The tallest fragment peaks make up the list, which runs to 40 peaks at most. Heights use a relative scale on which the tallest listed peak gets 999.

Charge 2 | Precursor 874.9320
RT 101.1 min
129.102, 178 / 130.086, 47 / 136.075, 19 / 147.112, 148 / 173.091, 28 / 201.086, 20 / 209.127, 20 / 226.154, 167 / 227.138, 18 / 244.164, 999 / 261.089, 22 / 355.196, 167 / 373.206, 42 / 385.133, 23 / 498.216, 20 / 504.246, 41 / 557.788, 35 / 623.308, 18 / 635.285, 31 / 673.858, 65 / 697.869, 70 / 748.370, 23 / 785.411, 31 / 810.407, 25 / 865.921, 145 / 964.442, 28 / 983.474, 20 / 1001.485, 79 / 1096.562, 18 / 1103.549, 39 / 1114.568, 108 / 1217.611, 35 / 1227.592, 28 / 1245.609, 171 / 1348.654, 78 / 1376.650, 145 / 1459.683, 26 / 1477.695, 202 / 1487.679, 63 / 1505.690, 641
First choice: EASDLLRSELMMEPK (0.99)
PTMs: none | Formula: C73H125N19O26S2 | Share of listed intensity explained: 96% | Backbone bonds with an ion: 10 of 14 | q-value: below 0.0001 | Protein: EF-hand domain-containing protein (A0A671W847) | Residues: 32-46 | Species: Sparus aurata
Fragment matches:
ion	m/z
y1-H2O	129.102
y1-NH3	130.086
y1	147.112
a2	173.091
b2	201.086
y2-H2O	226.154
y2-NH3	227.138
y2	244.164
internal ME	261.089
y3-H2O	355.196
y3	373.206
b4-H2O	385.133
b5-H2O	498.216
y4	504.246
b10++	557.788
b11++	623.308
y5	635.285
y11++	673.858
y6	748.370
b7	785.411
y14++	810.407
precursor-H2O++	865.921
y8	964.442
b9-H2O	983.474
b9	1001.485
b10-H2O	1096.562
b10	1114.568
a11	1217.611
b11-H2O	1227.592
b11	1245.609
a12	1348.654
b12	1376.650
a13	1477.695
b13-H2O	1487.679
b13	1505.690

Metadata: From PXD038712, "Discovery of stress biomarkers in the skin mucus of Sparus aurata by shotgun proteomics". The sample was sourced from Sparus aurata. Recorded for this sample: material: skin mucus; treatment: hypoxia. Cleaved with trypsin. Mass spectrometer: Q Exactive.